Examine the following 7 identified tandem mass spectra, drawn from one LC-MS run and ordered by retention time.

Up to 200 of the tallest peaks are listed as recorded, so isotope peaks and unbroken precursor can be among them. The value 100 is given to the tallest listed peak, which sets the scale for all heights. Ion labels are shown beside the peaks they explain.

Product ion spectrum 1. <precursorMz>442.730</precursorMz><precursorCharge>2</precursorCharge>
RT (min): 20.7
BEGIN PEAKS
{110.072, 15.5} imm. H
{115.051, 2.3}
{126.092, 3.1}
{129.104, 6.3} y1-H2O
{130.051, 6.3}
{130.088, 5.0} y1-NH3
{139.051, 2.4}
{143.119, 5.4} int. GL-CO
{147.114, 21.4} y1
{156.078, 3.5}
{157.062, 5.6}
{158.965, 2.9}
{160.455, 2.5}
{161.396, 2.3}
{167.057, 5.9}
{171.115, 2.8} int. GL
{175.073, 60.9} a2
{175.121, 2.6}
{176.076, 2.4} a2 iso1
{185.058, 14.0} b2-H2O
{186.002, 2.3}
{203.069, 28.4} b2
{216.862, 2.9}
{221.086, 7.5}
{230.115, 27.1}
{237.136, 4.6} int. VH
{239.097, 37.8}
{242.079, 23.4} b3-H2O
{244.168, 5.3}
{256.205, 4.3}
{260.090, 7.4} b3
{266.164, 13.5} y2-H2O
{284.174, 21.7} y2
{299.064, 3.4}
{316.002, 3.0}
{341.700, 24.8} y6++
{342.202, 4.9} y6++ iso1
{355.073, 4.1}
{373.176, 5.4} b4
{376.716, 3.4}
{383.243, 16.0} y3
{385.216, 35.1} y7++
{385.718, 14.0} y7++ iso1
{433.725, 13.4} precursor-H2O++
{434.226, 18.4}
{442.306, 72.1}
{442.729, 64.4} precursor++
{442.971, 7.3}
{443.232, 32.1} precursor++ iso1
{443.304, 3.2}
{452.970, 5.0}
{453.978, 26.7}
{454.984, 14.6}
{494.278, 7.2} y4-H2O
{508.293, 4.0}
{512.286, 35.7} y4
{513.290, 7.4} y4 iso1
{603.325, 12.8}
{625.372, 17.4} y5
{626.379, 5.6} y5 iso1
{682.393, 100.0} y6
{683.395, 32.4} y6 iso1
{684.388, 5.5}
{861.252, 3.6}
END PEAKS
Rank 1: DSGLEVHK [near certain]

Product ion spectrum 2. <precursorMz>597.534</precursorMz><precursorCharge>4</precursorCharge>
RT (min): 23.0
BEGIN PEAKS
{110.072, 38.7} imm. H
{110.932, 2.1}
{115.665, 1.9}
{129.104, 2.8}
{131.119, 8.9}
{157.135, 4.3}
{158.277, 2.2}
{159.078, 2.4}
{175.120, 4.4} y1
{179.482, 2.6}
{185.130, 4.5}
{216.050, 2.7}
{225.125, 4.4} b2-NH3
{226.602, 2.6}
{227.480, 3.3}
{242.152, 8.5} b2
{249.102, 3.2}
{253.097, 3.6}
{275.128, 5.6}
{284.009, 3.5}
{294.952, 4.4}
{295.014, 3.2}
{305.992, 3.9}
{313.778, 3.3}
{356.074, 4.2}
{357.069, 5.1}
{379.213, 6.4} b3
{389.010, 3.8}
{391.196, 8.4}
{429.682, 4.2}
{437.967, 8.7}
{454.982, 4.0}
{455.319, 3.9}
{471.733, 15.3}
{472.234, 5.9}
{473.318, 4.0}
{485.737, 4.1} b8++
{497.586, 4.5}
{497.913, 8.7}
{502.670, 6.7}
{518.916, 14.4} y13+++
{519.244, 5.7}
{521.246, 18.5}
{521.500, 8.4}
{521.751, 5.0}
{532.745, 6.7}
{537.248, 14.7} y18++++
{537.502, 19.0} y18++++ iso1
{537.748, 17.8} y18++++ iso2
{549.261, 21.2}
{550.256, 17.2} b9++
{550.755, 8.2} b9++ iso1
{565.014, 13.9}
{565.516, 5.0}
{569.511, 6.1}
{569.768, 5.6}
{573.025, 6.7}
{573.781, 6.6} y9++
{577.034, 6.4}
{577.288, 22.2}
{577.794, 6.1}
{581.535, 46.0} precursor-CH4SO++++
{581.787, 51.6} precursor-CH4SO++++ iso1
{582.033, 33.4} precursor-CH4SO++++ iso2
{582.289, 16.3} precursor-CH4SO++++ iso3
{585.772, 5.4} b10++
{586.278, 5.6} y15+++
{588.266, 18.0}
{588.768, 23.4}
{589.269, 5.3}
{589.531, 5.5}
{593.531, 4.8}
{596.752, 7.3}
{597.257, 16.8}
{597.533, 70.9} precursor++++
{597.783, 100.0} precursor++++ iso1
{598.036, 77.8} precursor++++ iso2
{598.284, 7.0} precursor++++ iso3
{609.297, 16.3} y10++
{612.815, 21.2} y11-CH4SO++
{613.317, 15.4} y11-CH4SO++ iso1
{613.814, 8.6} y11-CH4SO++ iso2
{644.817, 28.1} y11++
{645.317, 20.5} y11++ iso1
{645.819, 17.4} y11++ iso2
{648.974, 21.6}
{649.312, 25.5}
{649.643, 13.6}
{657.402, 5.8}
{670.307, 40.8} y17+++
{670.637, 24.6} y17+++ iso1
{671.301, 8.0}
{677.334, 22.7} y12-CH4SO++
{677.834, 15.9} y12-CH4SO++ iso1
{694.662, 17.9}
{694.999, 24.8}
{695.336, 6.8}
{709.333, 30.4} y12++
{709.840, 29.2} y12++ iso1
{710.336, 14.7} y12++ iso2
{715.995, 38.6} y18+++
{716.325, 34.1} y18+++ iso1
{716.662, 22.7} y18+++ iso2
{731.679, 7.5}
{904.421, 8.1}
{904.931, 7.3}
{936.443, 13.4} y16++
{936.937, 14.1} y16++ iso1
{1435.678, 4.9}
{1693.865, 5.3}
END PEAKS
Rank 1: LQHHDTTHEAATYGSM[+15.9949]RPYR [very likely]

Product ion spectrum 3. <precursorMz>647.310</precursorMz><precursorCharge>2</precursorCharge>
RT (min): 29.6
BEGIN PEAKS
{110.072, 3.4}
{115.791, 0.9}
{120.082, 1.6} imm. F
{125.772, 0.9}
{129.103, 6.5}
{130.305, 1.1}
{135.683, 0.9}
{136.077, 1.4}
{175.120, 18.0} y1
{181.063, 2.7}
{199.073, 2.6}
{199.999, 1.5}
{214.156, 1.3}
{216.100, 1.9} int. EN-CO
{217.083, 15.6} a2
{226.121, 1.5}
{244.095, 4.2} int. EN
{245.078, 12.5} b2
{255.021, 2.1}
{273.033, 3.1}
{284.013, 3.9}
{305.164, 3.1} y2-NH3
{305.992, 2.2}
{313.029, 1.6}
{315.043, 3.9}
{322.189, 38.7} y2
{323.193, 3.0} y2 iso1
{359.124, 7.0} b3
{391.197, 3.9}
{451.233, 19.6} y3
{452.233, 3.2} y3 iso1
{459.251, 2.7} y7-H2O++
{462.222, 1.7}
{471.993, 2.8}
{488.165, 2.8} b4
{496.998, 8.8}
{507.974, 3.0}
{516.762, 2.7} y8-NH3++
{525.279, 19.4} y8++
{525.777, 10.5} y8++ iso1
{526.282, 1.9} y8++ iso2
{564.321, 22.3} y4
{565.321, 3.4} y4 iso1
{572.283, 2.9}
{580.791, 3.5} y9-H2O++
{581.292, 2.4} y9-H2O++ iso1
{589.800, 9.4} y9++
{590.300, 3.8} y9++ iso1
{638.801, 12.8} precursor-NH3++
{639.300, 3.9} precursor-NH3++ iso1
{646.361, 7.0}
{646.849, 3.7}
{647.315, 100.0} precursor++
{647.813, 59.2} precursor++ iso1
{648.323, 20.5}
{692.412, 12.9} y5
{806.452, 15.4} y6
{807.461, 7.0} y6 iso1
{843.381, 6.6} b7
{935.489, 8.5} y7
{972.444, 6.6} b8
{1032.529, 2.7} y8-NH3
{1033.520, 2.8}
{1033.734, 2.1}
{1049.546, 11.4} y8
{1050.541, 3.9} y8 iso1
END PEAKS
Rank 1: DENENKIEFR [near certain]

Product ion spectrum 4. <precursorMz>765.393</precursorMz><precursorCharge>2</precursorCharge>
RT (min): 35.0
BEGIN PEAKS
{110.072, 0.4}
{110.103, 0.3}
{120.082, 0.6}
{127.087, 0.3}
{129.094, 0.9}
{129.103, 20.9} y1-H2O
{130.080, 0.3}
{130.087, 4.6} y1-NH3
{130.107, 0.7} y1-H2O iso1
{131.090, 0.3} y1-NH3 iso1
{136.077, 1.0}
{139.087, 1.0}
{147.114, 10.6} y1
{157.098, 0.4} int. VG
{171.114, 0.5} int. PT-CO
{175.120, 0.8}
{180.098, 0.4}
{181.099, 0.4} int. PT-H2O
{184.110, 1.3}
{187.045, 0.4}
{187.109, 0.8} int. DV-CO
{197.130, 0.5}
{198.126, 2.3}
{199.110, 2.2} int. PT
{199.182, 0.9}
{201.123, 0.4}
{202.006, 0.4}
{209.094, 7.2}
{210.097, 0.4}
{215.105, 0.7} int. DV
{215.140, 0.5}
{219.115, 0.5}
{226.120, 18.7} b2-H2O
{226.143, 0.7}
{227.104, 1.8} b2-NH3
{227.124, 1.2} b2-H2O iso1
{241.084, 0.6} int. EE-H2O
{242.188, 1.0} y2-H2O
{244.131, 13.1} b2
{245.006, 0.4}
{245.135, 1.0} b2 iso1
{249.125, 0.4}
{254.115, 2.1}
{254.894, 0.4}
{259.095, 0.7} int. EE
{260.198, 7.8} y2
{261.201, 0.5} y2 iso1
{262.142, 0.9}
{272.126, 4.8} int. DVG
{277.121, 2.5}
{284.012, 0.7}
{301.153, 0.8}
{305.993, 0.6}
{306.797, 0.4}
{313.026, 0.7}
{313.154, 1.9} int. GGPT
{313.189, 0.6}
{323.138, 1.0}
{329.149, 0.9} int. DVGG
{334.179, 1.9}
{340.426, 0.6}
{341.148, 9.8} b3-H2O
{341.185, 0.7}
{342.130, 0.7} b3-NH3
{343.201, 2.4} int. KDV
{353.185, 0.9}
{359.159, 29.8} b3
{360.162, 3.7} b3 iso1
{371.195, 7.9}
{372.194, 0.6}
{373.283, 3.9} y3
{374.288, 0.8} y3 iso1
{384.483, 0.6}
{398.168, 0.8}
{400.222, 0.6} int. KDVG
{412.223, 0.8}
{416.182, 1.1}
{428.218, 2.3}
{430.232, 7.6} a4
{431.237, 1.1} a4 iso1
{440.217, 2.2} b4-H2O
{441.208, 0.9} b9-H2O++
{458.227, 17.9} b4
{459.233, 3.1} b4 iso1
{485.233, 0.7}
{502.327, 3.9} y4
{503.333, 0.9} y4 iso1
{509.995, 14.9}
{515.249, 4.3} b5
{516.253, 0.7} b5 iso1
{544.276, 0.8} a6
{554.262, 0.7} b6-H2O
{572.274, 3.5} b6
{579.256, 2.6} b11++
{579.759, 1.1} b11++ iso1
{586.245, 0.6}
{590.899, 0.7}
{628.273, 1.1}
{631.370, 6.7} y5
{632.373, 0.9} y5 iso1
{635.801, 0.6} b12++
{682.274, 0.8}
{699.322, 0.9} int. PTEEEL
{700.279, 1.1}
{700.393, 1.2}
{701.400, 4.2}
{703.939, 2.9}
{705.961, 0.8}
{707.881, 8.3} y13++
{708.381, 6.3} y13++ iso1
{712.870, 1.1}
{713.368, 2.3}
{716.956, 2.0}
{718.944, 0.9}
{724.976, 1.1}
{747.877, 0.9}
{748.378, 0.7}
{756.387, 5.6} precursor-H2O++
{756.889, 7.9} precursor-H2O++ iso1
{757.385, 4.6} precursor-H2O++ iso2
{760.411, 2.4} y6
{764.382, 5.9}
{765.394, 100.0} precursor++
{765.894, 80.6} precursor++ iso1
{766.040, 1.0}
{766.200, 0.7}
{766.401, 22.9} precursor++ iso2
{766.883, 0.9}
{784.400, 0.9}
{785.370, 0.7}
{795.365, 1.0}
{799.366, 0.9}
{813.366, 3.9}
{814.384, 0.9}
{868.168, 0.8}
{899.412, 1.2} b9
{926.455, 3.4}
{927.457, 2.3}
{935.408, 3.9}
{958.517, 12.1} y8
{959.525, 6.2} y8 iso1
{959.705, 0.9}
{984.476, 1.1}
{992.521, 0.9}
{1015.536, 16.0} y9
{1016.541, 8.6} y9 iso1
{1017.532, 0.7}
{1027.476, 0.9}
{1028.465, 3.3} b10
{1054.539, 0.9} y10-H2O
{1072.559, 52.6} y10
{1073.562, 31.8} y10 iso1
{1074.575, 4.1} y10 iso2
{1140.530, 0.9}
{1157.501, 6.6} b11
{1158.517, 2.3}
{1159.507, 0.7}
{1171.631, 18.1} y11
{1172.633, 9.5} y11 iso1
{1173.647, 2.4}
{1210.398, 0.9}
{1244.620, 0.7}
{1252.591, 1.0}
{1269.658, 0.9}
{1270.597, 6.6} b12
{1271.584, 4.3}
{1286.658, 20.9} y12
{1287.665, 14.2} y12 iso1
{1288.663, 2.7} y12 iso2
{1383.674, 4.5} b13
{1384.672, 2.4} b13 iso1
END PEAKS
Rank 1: DKDVGGPTEEELLK [near certain]

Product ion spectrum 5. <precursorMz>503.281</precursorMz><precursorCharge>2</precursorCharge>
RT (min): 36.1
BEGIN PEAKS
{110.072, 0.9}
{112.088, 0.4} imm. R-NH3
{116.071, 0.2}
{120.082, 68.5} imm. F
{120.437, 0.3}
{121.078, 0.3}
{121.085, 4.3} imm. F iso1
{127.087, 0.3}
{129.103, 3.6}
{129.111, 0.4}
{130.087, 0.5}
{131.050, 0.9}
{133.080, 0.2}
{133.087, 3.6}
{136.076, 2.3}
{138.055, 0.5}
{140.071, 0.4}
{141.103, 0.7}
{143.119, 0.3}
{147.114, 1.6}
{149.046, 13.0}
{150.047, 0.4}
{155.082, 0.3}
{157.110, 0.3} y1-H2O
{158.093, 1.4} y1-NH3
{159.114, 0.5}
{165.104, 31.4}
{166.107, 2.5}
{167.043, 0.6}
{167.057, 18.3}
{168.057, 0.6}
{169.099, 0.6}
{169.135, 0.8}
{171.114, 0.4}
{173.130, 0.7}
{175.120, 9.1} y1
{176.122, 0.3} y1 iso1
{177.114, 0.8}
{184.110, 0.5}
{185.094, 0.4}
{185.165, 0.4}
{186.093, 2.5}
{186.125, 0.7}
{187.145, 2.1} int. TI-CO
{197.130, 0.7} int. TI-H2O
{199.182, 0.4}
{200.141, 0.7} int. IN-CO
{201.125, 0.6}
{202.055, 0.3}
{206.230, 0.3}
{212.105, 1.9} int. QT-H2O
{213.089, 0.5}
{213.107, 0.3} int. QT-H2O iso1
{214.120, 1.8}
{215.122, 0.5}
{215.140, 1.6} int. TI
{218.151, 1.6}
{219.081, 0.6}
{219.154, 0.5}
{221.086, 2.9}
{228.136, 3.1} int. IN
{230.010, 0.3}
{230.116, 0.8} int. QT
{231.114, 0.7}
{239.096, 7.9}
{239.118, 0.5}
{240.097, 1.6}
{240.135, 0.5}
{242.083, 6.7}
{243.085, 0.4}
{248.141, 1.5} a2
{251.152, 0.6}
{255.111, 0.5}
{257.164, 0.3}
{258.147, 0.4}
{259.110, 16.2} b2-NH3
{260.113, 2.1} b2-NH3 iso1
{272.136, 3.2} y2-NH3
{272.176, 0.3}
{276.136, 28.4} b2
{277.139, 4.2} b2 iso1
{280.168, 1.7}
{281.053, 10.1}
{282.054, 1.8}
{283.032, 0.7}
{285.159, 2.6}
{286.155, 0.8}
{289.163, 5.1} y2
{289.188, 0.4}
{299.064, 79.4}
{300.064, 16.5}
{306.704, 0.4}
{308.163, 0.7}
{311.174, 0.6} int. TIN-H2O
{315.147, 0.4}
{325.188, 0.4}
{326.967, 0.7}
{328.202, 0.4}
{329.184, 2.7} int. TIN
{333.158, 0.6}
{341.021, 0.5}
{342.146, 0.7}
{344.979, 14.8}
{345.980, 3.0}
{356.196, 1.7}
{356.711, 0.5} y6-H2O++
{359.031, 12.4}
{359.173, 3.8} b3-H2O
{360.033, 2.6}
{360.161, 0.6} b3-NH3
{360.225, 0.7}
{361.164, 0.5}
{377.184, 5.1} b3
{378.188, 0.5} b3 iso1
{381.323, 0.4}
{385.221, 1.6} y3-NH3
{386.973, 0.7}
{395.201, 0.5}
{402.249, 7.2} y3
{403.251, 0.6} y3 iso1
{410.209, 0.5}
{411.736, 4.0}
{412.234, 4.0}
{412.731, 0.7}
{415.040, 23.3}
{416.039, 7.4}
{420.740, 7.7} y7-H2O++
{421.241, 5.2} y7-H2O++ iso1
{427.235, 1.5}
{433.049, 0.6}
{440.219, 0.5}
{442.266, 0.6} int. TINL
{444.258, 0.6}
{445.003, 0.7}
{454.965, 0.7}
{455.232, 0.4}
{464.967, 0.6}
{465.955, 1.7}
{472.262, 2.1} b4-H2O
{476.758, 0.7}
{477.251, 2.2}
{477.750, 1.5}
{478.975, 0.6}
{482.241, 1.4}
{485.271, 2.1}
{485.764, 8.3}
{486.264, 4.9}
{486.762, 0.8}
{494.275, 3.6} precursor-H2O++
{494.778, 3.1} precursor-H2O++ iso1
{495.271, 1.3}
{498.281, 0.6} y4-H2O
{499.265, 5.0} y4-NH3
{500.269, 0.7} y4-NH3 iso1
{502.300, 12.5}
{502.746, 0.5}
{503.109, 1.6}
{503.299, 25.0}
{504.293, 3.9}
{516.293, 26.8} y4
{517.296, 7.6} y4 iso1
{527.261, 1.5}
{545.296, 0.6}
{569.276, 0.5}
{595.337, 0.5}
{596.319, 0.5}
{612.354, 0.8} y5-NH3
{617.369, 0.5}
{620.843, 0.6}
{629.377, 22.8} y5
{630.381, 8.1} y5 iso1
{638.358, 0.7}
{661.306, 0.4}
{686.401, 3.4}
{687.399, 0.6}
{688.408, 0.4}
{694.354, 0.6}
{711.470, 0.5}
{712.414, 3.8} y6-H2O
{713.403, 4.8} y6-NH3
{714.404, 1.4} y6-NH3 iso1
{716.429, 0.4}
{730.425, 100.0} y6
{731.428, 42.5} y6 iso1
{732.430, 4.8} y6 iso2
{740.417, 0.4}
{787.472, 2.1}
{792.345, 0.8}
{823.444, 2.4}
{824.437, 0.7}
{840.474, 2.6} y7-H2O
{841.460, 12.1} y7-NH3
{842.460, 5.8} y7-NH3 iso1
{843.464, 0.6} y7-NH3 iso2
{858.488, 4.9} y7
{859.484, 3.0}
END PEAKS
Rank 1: FQTINLNR [near certain]

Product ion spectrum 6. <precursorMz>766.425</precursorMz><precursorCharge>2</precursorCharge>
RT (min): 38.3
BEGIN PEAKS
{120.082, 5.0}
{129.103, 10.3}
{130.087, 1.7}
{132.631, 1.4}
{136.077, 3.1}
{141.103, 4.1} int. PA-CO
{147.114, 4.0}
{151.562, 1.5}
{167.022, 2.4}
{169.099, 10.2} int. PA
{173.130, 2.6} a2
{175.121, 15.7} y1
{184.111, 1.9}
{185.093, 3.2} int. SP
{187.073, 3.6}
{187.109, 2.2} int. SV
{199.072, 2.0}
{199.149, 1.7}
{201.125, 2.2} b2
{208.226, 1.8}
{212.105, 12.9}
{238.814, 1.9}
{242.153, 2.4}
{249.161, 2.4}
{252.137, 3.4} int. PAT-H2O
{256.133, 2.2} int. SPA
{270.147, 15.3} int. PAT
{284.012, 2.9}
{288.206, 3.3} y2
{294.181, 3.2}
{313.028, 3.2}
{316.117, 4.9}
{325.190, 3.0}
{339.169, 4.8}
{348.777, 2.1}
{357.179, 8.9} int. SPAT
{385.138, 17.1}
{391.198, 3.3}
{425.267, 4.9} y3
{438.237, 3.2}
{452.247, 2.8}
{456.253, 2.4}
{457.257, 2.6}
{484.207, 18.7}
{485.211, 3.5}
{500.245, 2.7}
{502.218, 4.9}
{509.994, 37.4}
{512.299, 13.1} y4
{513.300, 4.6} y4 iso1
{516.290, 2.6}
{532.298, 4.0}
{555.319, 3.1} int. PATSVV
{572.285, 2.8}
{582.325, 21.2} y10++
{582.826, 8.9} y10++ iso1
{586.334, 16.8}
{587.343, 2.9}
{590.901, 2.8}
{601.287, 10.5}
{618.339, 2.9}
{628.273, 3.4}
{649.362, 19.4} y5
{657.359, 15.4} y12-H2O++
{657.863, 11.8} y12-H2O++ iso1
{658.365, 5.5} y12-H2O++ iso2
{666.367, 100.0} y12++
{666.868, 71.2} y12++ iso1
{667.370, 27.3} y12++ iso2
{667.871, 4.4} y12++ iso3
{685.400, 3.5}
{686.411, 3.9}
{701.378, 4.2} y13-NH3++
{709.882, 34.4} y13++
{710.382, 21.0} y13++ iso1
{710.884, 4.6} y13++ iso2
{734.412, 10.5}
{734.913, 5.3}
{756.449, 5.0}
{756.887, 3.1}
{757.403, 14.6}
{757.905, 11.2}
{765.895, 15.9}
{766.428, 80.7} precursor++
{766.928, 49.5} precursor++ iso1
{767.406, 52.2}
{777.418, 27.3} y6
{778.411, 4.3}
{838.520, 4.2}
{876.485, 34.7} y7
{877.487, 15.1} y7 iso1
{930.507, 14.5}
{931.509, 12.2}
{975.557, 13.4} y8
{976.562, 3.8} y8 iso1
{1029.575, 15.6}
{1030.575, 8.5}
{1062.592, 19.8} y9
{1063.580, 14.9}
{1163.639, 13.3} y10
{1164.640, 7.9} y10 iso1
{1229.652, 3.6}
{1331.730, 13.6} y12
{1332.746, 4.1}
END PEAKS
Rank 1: ISPATSVVQHSHLR [near certain]

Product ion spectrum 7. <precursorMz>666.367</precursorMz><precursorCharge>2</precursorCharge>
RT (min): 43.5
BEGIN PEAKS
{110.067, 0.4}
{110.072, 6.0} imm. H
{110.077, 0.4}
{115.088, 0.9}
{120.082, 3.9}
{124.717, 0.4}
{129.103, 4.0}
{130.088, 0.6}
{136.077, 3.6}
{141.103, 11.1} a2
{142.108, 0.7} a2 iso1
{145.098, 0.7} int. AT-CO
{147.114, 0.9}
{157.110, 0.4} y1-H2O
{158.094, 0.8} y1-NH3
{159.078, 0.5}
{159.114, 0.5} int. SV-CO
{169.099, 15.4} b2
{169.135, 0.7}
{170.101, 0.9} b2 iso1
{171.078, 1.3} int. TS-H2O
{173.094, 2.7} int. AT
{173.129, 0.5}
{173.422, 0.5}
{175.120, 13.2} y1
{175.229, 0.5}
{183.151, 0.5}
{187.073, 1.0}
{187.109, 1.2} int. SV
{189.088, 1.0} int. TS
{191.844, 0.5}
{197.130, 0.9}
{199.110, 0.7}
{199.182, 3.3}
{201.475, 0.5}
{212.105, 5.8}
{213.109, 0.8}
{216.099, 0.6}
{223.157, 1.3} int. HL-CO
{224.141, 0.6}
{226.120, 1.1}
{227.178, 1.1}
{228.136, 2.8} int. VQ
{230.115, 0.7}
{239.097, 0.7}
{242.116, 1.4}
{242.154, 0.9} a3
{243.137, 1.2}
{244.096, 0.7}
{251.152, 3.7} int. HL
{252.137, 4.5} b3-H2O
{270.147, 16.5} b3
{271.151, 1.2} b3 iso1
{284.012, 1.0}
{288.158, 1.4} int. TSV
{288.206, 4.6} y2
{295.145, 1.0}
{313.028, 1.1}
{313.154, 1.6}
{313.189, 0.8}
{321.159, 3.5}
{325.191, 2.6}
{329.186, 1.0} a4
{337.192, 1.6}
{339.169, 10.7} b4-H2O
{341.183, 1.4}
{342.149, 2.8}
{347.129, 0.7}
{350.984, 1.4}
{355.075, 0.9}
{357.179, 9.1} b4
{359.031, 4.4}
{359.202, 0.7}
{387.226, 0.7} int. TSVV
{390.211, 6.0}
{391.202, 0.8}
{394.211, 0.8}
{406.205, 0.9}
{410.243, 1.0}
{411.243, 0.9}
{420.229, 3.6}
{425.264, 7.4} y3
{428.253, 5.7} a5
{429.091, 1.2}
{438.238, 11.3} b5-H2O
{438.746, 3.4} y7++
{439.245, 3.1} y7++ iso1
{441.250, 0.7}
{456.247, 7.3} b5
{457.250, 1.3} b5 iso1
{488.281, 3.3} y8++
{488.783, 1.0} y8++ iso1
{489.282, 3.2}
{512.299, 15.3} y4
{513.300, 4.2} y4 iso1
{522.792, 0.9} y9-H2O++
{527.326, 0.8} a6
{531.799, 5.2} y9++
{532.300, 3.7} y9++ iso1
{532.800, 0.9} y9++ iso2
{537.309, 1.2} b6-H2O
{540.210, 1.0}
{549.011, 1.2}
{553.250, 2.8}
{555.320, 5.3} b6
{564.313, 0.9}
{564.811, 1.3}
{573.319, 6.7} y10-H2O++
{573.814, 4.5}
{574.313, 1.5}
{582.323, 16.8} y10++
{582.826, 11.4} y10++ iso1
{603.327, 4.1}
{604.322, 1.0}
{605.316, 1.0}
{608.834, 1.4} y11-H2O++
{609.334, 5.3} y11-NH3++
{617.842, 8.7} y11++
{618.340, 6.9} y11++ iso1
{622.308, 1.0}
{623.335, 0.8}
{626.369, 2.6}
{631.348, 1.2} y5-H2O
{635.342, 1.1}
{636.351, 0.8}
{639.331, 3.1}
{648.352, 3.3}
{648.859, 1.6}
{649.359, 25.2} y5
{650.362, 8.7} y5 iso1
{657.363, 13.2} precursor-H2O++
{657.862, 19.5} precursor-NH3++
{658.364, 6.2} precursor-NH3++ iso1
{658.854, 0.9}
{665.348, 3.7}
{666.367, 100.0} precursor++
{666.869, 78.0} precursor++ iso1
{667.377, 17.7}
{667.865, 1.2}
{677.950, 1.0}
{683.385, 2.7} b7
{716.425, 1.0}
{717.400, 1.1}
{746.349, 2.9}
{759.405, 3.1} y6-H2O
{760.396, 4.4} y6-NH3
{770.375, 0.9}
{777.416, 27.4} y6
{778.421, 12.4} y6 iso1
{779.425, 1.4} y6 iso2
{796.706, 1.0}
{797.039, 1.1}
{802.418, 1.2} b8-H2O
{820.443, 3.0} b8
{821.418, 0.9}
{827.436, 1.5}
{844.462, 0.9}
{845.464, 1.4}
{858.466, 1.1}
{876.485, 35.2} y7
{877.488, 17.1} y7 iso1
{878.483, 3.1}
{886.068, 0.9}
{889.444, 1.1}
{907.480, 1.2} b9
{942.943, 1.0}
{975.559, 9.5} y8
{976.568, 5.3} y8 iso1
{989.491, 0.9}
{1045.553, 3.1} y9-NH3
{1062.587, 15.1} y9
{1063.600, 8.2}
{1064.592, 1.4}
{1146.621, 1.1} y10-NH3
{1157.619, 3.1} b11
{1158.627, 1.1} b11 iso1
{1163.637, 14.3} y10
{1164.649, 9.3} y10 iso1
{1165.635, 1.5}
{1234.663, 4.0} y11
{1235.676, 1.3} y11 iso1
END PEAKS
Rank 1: PATSVVQHSHLR [near certain]

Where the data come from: Taxon: Homo sapiens. The fragmentation method was HCD.